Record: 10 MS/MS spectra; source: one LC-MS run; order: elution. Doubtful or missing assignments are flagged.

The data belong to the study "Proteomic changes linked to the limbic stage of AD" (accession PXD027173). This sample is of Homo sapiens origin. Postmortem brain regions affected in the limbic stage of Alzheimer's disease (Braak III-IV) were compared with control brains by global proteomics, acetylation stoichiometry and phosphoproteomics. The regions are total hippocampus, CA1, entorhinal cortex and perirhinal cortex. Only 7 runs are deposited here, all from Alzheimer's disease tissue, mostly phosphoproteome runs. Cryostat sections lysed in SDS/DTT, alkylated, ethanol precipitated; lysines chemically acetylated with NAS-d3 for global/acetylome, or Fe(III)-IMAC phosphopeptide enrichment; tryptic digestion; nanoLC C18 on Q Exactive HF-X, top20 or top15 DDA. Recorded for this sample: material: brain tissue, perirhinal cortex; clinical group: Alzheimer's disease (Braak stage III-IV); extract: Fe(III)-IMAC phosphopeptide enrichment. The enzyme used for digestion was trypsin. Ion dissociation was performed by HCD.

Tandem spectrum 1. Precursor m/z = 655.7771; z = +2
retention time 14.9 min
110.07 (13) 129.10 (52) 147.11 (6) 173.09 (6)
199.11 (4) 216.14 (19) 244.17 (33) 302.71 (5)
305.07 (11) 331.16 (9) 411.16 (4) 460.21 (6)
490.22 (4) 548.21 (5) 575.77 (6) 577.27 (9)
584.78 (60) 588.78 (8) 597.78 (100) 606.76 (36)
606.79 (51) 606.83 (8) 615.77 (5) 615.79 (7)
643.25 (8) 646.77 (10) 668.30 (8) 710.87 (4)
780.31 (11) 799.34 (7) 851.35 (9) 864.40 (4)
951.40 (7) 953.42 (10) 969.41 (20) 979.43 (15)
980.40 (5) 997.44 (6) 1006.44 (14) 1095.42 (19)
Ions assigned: y1-18 = 129.10; y1 = 147.11; y2 = 244.17; y3 = 411.16; p-98^2 = 606.79; p-18^2 = 646.77; y6-17 = 799.34; b8-98 = 969.41
ID: KT(ph)QGYLES(ph)PK [70%] / KTQGY(ph)LES(ph)PK [20%]
The doubt is over which residue is modified.
Source protein: Cyclic AMP-dependent transcription factor ATF-7 (ATF7, P17544) | Neutral mass: 1309.540 Da

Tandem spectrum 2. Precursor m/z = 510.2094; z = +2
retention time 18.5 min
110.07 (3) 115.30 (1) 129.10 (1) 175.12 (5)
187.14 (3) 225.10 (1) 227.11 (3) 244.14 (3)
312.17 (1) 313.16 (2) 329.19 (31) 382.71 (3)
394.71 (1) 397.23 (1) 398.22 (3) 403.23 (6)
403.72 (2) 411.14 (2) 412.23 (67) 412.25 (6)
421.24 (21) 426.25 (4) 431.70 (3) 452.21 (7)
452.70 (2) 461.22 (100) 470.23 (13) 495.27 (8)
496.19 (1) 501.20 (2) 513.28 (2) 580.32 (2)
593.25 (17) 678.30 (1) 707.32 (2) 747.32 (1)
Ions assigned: y1 = 175.12; b2-17 = 227.11; b2 = 244.14; y3-17 = 312.17; b3-98 = 313.16; y3 = 329.19; y4-98 = 398.22; b3 = 411.14; b4-98 = 426.25; p-98^2 = 461.22; y4 = 496.19; p-18^2 = 501.20; b5-98 = 593.25; y6-98 = 678.30; b7-98 = 747.32
ID: RSS(ph)LS(ph)PGR [98%]
Modified residues: phosphorylation on S3 and phosphorylation on S5 | Source protein: Probable ATP-dependent RNA helicase DDX23 (DDX23, Q9BUQ8) | Neutral mass: 1018.404 Da

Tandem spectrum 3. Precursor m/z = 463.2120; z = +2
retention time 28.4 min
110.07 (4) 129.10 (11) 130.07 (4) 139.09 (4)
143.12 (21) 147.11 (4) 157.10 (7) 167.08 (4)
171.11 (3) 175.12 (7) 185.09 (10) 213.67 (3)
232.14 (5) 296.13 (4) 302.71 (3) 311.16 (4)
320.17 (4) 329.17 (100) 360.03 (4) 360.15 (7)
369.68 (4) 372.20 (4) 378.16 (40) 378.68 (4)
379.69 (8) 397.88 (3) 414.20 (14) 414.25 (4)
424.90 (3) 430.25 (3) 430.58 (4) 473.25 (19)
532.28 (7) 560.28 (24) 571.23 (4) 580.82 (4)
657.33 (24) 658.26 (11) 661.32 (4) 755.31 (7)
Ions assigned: a2 = 143.12; internal PS-28 = 157.10; internal PS-18 = 167.08; b2 = 171.11; y1 = 175.12; internal PS = 185.09; y2 = 232.14; y7-98^2 = 329.17; y4-98 = 372.20; y7^2 = 378.16; y5-98 = 473.25; y6-98 = 560.28; y5 = 571.23; y7-98 = 657.33; y6 = 658.26; y7 = 755.31
ID: GLPSTAS(ph)GR [90%] / GLPST(ph)ASGR [10%]
The doubt is over which residue is modified.
Modified residues: phosphorylation on S7 | Source protein: Casein kinase I isoform delta (CSNK1D, P48730) | Neutral mass: 924.409 Da

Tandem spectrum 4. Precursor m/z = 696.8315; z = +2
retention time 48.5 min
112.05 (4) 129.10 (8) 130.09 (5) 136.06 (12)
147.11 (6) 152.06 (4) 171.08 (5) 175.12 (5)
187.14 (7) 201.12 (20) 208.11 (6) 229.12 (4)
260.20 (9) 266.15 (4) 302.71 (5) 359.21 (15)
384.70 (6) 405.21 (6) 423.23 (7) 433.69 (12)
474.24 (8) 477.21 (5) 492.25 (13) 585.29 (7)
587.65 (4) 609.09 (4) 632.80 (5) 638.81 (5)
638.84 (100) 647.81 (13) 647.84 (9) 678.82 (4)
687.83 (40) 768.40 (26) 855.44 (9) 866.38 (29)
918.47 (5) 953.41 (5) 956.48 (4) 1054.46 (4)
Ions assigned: y1 = 175.12; b2-18 = 208.11; y3 = 359.21; y8-98^2 = 384.70; b4-17 = 423.23; y8^2 = 433.69; y9^2 = 477.21; y12^2 = 632.80; p-98^2 = 647.84; p-18^2 = 687.83; y8-98 = 768.40; y9-98 = 855.44; y8 = 866.38; y9 = 953.41; y10-98 = 956.48; y10 = 1054.46
ID: QPLTSPGS(ph)VSPSR [99%]
Modified residues: phosphorylation on S8 | Source protein: Dematin (DMTN, Q08495) | Neutral mass: 1391.648 Da

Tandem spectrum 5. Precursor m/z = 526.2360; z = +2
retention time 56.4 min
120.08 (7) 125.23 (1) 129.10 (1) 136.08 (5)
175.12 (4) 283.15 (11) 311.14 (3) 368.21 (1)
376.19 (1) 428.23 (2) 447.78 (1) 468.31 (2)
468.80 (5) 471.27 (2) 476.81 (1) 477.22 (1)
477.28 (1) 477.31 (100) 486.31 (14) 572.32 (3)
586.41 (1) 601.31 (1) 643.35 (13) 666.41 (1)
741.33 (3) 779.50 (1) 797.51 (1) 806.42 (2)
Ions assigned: imm(F) = 120.08; imm(Y) = 136.08; y1 = 175.12; a2 = 283.15; b2 = 311.14; y4-98 = 471.27; y5-98 = 572.32; y6-98 = 643.35; y6 = 741.33; y7-98 = 806.42
ID: FYATNLS(ph)R [85%] / FYAT(ph)NLSR [10%]
The doubt is over which residue is modified.
Modified residues: phosphorylation on S7 | Source protein: Potassium voltage-gated channel subfamily KQT member 2 (KCNQ2, O43526) | Neutral mass: 1050.457 Da

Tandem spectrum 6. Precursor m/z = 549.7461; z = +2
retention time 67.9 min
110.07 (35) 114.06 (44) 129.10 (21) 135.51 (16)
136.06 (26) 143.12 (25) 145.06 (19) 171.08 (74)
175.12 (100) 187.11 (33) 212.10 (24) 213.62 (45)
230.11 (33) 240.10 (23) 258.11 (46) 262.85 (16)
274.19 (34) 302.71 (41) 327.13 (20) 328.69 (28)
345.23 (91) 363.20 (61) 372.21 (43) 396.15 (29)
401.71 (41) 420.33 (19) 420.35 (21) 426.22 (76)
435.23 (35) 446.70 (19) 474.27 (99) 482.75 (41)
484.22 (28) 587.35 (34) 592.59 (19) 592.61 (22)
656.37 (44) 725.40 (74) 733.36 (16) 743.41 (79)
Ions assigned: b1 = 114.06; internal GS = 145.06; b2 = 171.08; y1 = 175.12; a3 = 230.11; b3-18 = 240.10; b3 = 258.11; y2 = 274.19; b4-18 = 327.13; y6-98^2 = 328.69; y3 = 345.23; y7-98^2 = 372.21; y4 = 474.27; y9-18^2 = 484.22; y5 = 587.35; y6-98 = 656.37; y7-98 = 743.41
ID: (ac)-AGSSS(ph)LEAVR [99%]
Modified residues: acetylation on the N-terminus and phosphorylation on S5 | Source protein: Isoform 5 of Tropomyosin alpha-1 chain (TPM1, P09493-5) | Neutral mass: 1097.478 Da

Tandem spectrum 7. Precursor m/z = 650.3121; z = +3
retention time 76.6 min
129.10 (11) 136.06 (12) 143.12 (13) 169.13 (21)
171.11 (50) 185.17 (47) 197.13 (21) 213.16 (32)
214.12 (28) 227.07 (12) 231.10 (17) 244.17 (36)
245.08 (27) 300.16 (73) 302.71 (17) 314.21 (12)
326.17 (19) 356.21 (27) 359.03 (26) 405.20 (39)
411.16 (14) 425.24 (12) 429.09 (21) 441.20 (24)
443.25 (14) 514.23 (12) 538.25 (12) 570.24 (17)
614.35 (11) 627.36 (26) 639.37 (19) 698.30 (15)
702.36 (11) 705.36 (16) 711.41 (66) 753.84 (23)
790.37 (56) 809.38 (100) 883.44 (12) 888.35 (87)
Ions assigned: y1-18 = 129.10; internal PV-28 = 169.13; a2 = 185.17; internal PV = 197.13; b2 = 213.16; internal ED-18 = 227.07; internal TE = 231.10; y2 = 244.17; internal ED = 245.08; b3 = 314.21; internal EPV = 326.17; y7-98^2 = 356.21; y7^2 = 405.20; y3 = 411.16; b4-18 = 425.24; internal PVED = 441.20; b4 = 443.25; internal PVEDE = 570.24; y6-98 = 614.35; b6 = 639.37; internal PVEDEQ = 698.30; y7-98 = 711.41; y13^2 = 753.84; y7 = 809.38; b8 = 883.44
ID: LVTEPVEDEQPSTLS(ph)PK [98%]
Modified residues: phosphorylation on S15 | Neutral mass: 1947.914 Da

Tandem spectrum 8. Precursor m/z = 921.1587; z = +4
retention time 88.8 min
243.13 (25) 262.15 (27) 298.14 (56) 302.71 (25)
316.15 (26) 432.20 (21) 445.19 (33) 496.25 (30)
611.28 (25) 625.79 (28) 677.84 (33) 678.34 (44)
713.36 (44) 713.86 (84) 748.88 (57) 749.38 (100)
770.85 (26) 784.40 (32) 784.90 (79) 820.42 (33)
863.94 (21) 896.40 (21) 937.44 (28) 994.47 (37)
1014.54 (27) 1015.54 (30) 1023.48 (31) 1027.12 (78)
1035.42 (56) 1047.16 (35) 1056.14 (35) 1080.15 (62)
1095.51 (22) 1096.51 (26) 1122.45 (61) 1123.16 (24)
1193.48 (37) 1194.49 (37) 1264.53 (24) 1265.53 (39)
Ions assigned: b3-18 = 298.14; b3 = 316.15; y3 = 432.20; b4 = 445.19; y10^2 = 625.79; y15^2 = 896.40; y27^3 = 1056.14
ID: DSLEAS(ph)PVLEDNSSHKTPDSLEPSPLKES(ph)PC(cam)R [20%] / DSLEAS(ph)PVLEDNSSHKTPDSLEPS(ph)PLKESPC(cam)R [10%] / DSLEASPVLEDNSSHKT(ph)PDSLEPSPLKES(ph)PC(cam)R [5%] / none of these [65%]
The doubt is over which residue is modified.
Neutral mass: 3680.606 Da

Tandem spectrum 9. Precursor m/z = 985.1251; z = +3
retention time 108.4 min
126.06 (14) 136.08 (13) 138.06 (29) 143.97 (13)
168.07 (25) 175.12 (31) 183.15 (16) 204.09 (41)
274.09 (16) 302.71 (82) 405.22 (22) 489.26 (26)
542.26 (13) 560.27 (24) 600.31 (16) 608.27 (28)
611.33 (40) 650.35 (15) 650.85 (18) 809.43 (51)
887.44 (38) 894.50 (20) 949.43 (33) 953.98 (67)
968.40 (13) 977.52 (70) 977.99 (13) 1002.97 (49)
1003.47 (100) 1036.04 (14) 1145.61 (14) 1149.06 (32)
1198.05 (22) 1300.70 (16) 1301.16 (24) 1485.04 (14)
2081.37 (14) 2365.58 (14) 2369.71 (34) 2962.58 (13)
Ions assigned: imm(Y) = 136.08; y1 = 175.12; y9^2 = 405.22; y11^2 = 489.26; b5-18 = 542.26; b5 = 560.27; internal PLPYE = 600.31; y7 = 611.33; y15^2 = 650.35; y15^2+i = 650.85; y9 = 809.43; b8 = 949.43; y22-98^2 = 953.98; y11 = 977.52; y22^2 = 1002.97; y22^2+i = 1003.47; y13 = 1145.61
ID: EGYPLPYEPPATDGS(ph)PGPAPAPTPGPGAGR [80%] / EGYPLPYEPPAT(ph)DGSPGPAPAPTPGPGAGR [10%]
The doubt is over which residue is modified.
Source protein: Disks large-associated protein 3 (DLGAP3, O95886) | Neutral mass: 2952.353 Da

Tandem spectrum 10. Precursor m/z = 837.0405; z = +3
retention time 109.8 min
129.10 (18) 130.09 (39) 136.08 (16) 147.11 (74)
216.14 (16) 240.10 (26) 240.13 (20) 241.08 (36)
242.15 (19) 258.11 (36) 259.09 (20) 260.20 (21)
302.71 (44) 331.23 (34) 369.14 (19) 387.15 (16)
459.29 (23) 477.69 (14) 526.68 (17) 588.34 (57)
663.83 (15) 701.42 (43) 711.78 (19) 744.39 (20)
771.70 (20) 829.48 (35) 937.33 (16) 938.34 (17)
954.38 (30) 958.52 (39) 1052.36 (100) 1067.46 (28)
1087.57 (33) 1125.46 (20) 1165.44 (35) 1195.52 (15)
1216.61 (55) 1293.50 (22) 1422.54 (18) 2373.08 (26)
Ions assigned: y1-18 = 129.10; y1-17 = 130.09; y1 = 147.11; internal QE-18 = 240.10; internal EE-18 = 241.08; internal LQ = 242.15; internal QE = 258.11; internal EE = 259.09; y2 = 260.20; y3 = 331.23; internal QEE-18 = 369.14; internal QEE = 387.15; y4 = 459.29; y5 = 588.34; y11-18^2 = 663.83; y6 = 701.42; y7 = 829.48; b9 = 937.33; b9+i = 938.34; b10-98 = 954.38; y8 = 958.52; b10 = 1052.36; b11-98 = 1067.46; y9 = 1087.57; b11 = 1165.44; b12-98 = 1195.52; y10 = 1216.61; b12 = 1293.50; b13 = 1422.54
ID: VPGQGS(ph)SEDDLQEEEQIEQAIK [50%] / VPGQGSS(ph)EDDLQEEEQIEQAIK [45%]
The doubt is over which residue is modified.
Source protein: Secretogranin-2 (SCG2, P13521) | Neutral mass: 2508.100 Da